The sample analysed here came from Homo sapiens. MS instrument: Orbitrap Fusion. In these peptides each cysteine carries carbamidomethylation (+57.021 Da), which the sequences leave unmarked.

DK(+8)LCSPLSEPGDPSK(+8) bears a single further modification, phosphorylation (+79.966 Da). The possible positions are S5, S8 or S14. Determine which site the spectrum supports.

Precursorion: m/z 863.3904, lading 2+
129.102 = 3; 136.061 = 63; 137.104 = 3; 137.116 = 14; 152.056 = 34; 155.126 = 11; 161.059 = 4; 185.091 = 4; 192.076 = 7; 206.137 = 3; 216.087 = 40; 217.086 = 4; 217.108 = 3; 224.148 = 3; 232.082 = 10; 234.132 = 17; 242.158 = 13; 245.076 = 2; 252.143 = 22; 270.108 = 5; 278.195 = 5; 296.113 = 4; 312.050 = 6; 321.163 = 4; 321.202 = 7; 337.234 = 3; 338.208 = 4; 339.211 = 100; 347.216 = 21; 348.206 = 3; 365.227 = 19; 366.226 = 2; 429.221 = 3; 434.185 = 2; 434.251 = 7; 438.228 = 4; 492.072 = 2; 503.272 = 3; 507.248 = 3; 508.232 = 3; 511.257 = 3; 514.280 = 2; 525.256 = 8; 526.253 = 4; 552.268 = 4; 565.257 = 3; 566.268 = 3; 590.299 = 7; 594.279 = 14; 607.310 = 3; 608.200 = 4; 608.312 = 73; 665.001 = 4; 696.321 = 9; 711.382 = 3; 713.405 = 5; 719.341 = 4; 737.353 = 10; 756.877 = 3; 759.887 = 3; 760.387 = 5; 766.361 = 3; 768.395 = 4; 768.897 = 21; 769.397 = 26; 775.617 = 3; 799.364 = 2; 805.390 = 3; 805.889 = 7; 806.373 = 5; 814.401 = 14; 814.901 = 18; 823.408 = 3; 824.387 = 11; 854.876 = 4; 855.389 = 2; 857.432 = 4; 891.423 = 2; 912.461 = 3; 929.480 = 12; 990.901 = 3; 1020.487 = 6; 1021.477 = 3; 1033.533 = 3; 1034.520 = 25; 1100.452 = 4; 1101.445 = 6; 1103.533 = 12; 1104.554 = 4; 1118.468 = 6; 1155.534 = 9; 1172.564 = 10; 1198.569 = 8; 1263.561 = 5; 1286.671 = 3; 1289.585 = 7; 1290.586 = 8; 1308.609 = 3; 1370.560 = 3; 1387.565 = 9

Checked against y8 at 824.387 and y10 at 1034.520: S5 fits, no fit for S8. The fragment evidence, y3 at 339.211, y6 at 608.312 and y10 at 1034.520, agrees with S5 but not with S14. The peptide is DK(+8)LCS(ph)PLSEPGDPSK(+8); the site is S5.

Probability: 99%
Annotated peaks: 339.211 is y3; 608.312 is y6; 1034.520 is y10; 252.143 is b2; 347.216 is b3-H2O; 365.227 is b3; 814.901 is precursor-H3PO4++ M+1; 234.132 is b2-H2O; 594.279 is b5-H3PO4; 814.401 is precursor-H3PO4++; 137.116 is y1-H2O; 242.158 is y2; 1103.533 is y11-H3PO4; 824.387 is y8; 155.126 is y1; 737.353 is y7; 1387.565 is b12; 525.256 is b4; 1290.586 is b12-H3PO4 M+1; 590.299 is y6-H2O; 1289.585 is b12-H3PO4; 321.202 is y3-H2O; 1020.487 is b9-H3PO4; 1101.445 is b9-NH3; 1118.468 is b9; 270.108 is int(PGD); 1263.561 is y12-H3PO4; 806.373 is y8-H2O; 185.091 is int(PS); 217.086 is int(SE); 1100.452 is b9-H2O; 854.876 is precursor-NH3++; 719.341 is y7-H2O; 1104.554 is y11-H3PO4 M+1; 526.253 is b4 M+1; 224.148 is a2; 1021.477 is b9-H3PO4 M+1; 511.257 is y5; 507.248 is b4-H2O; 508.232 is b4-NH3; 337.234 is a3; 366.226 is b3 M+1; 855.389 is precursor-NH3++ M+1